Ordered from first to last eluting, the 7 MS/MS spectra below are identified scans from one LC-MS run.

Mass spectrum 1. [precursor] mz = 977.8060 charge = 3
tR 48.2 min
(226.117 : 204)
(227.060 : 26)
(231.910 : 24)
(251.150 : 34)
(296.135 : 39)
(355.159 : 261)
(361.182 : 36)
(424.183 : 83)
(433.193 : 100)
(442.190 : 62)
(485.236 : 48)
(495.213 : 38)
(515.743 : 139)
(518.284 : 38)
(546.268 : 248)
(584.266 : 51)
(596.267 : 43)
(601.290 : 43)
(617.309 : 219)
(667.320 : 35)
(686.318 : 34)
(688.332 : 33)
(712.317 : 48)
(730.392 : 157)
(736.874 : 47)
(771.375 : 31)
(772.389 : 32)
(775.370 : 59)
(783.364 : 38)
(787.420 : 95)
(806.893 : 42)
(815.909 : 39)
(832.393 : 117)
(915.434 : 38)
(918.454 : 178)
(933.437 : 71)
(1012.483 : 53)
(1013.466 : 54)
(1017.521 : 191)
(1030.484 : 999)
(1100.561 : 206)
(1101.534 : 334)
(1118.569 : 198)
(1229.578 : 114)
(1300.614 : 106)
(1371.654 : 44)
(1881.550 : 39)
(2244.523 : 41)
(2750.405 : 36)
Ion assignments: y3 +ADR (361.18), y8 (688.33), y9 +S (775.37), y10 +G (832.39), y11 +T (933.44), y12 +P (1030.48), y12(2+) (515.74), y13 +A (1101.53), y14 +Q (1229.58), y15 +A (1300.61), y16 +A (1371.65), y16(2+) (686.32), b3 +SAH (296.14), b4 +H (433.19), b5 +L (546.27), b6 +A (617.31), b7 +L (730.39), b8 +G (787.42), b9 +M (918.45), b10 +V (1017.52), b11 +T (1118.57), b14(2+) +PQE (736.87), b16(2+) +SA (815.91), b18(2+) +AQ (915.43), y12-H2O (1012.48), y12-NH3 (1013.47), b11-H2O (1100.56), b15-H2O(2+) (771.38), b16-H2O(2+) (806.89), a5 (518.28), PQ internal (226.12), HL internal (251.15), PQE internal (355.16), PQES internal (442.19), PTGSAA internal (485.24), PQESAA internal (584.27)
Best match: SAHHLALGMVTPQESAAQAPTGSAAGGAADR via the M+1 peak (almost certain)

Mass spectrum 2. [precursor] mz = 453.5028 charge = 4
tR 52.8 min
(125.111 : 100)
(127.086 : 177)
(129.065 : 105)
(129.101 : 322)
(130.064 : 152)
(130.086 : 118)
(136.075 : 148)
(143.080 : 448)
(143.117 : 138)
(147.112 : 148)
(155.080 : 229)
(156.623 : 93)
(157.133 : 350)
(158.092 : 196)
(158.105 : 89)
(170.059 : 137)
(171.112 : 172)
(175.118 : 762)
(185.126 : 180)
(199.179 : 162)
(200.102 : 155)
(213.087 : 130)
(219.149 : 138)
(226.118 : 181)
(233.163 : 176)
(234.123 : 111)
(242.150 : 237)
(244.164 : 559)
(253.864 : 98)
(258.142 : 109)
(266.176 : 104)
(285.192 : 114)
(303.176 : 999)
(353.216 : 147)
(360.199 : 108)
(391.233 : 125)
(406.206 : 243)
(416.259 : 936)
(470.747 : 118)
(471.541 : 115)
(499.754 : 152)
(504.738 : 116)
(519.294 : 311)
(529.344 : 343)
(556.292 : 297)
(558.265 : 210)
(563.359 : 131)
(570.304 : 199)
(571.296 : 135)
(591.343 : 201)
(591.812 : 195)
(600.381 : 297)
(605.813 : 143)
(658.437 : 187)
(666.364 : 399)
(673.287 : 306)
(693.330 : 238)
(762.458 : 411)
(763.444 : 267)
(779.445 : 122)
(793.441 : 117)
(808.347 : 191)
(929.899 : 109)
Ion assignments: y1 +R (175.12), y3 +GA (303.18), y4 +L (416.26), y5 +L (529.34), y6 +A (600.38), b6 (558.27), b7 +D (673.29), b12(2+) (570.30), b13(2+) +A (605.81), y1-NH3 (158.09), b11-H2O(2+) (504.74), GPA internal (226.12), LGA internal (242.15), PALA internal (353.22)
Best match: GRGATDDKGPALAALLGAR via the M+1 peak (highly likely)

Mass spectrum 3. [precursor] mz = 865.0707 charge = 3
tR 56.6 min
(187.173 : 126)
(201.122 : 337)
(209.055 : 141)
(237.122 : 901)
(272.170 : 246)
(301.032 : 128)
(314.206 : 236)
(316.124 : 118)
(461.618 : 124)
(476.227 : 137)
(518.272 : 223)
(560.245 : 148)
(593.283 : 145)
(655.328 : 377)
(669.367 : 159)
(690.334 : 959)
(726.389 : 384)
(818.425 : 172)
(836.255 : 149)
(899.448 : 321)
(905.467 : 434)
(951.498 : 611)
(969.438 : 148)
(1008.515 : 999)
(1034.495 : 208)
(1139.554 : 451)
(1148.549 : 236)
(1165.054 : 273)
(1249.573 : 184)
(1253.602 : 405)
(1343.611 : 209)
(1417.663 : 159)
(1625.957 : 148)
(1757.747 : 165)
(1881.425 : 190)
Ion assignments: y4 (593.28), y5 +P (690.33), y6 +K (818.43), y7 +S (905.47), y8 +E (1034.50), y9 +N (1148.55), y15(2+) (969.44), b4 (518.27), b5 +H (655.33), b7 +PF (899.45), b10 +WEE (1343.61), b14-NH3 (1757.75), a2 (237.12), PFWE internal (560.25)
Best match: TYPRHPFWEETNESKPMWTR via the M+1 peak (almost certain)

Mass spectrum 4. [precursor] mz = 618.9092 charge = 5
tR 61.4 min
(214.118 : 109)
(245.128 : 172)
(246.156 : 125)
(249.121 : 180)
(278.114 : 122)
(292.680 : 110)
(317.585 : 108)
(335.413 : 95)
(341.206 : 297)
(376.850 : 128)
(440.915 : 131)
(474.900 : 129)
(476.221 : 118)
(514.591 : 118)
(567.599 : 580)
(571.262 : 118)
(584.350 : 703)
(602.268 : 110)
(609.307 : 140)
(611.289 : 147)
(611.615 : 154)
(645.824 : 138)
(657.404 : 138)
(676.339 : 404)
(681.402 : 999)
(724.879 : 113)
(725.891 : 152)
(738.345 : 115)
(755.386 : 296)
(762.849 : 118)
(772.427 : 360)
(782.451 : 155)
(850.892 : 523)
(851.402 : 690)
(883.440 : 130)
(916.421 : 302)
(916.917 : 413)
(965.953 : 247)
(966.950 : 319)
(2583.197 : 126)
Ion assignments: y5 (584.35), y5(2+) (292.68), y6 +P (681.40), y6(2+) (341.21), y7 +T (782.45), b12(2+) (676.34), b13(3+) +A (474.90), b15(2+) +YD (850.89), b15(3+) (567.60), b16(2+) +M (916.42), b16(3+) (611.29), b17(2+) +V (965.95), VN internal (214.12), NY internal (278.11), b16(2+)+i (916.92)
Best match: AHQLVEAGHRHDAYDMVVNYTPPALQR via the M+2 peak (highly likely)

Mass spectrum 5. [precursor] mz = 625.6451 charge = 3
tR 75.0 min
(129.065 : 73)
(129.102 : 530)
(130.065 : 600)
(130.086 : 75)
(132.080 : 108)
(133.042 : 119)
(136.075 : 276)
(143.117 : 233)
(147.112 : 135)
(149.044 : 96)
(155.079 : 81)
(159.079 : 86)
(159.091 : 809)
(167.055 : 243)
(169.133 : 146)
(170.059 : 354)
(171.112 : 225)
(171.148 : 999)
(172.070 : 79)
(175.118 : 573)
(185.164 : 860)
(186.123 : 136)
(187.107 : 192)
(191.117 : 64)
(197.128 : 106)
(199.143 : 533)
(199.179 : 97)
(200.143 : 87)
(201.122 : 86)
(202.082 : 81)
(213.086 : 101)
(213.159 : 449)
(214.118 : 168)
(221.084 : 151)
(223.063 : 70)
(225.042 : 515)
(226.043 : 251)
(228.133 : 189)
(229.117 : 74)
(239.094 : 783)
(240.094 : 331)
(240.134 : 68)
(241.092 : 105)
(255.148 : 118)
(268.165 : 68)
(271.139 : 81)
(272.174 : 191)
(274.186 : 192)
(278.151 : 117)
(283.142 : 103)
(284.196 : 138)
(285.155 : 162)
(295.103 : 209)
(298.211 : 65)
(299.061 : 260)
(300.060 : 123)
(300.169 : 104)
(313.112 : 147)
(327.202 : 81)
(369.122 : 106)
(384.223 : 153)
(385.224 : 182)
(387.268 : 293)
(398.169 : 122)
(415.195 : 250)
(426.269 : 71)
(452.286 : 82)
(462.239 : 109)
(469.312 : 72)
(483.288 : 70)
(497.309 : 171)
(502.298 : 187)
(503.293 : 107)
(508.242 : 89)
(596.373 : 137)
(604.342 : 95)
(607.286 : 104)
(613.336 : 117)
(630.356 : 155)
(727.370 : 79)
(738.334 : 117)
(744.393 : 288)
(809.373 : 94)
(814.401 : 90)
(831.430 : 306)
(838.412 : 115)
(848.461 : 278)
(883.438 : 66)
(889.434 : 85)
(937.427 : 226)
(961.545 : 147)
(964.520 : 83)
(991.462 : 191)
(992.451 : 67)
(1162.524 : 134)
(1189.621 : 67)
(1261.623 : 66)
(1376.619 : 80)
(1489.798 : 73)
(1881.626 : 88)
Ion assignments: y1 +R (175.12), y2 +V (274.19), y3 +L (387.27), y4 +D (502.30), y5 +Q (630.36), y6 +N (744.39), y7 +S (831.43), y8 +C(+57.02) (991.46), y10 +GN (1162.52), y12 +DV (1376.62), b2 +VV (199.14), b3 +W (385.22), b5 +LD (613.34), y6-NH3 (727.37), y7-NH3 (814.40), a2 (171.15), VGN internal (271.14), WLD internal (415.20), imm. C(cam) (133.04), imm. W (159.09)
Best match: VVWLDVGNC(+57.02)SNQDLVR via the M+1 peak (almost certain)

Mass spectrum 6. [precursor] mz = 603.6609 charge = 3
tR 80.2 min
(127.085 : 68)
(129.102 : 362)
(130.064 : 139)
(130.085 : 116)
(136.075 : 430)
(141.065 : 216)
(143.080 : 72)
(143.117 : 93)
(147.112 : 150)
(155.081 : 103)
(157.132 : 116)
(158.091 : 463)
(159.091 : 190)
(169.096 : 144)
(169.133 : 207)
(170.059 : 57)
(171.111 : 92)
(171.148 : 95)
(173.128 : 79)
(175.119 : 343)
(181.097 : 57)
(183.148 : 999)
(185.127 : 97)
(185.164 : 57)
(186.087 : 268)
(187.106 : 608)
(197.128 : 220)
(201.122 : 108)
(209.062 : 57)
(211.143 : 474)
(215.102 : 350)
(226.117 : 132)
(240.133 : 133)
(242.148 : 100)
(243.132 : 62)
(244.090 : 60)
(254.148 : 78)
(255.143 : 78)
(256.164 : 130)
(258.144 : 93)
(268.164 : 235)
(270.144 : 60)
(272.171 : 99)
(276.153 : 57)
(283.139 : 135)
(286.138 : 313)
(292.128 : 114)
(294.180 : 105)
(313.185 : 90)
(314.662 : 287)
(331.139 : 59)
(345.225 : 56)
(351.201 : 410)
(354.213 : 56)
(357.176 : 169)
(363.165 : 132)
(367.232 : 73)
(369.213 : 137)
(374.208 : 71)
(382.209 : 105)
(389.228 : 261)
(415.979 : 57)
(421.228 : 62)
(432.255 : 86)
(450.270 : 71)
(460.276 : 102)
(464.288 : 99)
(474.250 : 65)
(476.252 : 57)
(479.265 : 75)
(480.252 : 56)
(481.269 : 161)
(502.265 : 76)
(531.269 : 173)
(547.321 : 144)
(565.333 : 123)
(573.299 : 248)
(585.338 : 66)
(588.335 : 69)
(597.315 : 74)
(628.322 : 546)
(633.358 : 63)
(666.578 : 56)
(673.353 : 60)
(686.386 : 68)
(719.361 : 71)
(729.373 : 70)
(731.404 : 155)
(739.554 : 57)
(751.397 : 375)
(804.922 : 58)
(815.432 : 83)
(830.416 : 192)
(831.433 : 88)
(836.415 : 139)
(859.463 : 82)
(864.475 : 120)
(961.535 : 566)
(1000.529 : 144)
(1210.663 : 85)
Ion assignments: y1 +R (175.12), y2 +P (272.17), y4 +AM (474.25), y5 +G (531.27), y6 +P (628.32), y6(2+) (314.66), y7 +T (729.37), y8 +T (830.42), y10 +GI (1000.53), y12 +PL (1210.66), b2 +DV (215.10), b3 +A (286.14), b4 +A (357.18), y1-NH3 (158.09), y2-NH3 (255.14), b10-NH3 (961.54), a2 (187.11), a3 (258.14), precursor-H2O(3+) (597.32), PGA internal (226.12), VAA internal (242.15), AAL internal (256.16), PLG internal (268.16), ALQ internal (313.19)
Best match: DVAALQPLGITTPGAMPR via the M+1 peak (almost certain)

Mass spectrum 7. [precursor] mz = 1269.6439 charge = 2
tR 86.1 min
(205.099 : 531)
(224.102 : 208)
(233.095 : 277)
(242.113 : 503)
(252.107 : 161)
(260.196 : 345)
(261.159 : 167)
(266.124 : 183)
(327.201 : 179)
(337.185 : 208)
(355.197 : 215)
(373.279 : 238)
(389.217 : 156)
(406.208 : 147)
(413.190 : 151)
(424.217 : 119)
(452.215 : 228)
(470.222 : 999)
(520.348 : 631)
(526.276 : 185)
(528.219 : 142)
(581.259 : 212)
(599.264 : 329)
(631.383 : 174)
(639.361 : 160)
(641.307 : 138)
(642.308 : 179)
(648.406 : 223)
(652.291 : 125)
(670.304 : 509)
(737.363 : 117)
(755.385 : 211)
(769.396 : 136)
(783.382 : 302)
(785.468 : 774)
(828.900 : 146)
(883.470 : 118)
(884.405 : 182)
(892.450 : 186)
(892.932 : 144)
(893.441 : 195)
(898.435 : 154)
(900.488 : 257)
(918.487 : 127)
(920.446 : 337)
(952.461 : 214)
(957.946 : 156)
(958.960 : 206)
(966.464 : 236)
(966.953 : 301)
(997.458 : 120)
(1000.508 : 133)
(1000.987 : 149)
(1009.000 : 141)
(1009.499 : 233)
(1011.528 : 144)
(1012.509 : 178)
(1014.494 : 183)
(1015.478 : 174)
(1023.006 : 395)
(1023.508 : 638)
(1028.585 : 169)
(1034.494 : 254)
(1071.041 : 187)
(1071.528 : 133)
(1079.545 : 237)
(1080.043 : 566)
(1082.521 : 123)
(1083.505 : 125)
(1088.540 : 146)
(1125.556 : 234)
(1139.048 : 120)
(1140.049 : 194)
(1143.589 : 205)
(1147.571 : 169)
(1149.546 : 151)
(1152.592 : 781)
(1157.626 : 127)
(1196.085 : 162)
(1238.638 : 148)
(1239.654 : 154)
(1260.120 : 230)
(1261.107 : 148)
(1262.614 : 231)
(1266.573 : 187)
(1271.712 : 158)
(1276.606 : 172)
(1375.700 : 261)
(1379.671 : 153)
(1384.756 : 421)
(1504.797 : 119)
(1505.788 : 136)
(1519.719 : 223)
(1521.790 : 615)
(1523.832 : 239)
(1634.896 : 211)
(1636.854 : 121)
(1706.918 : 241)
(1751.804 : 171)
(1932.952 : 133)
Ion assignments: y2 +LK (260.20), y3 +L (373.28), y4 +F (520.35), y5 +Q (648.41), y6 +H (785.47), y7 +D (900.49), y8 +K (1028.59), y9 +E (1157.63), y11 +NL (1384.76), y13 +LH (1634.90), y20(2+) (1152.59), b2 +TM (233.10), b10 (1015.48), b12 +HN (1266.57), b13 +L (1379.67), b16 +EKD (1751.80), b20(2+) (1139.05), y5-NH3 (631.38), y7-NH3 (883.47), y12-NH3 (1504.80), y20-H2O(2+) (1143.59), b10-H2O (997.46), a2 (205.10), precursor-NH3(2+) (1260.12), PGS-H2O internal (224.10), PGS internal (242.11), PGSL internal (355.20), QFL internal (389.22), HQF internal (413.19), PGSLD internal (470.22), HQFL internal (526.28), DHQF internal (528.22), PGSLDE internal (599.26), y12-NH3+i (1505.79)
Best match: TMPGSLDEALHNLEKDHQFLLK via the M+2 peak (almost certain)

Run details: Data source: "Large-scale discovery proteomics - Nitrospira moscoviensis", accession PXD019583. Sample from Nitrospira moscoviensis. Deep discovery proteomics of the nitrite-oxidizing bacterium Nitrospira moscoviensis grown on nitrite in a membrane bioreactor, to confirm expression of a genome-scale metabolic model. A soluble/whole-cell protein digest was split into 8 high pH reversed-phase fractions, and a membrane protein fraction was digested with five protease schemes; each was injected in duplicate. Cleavage enzyme: trypsin. The instrument in this experiment was Q Exactive.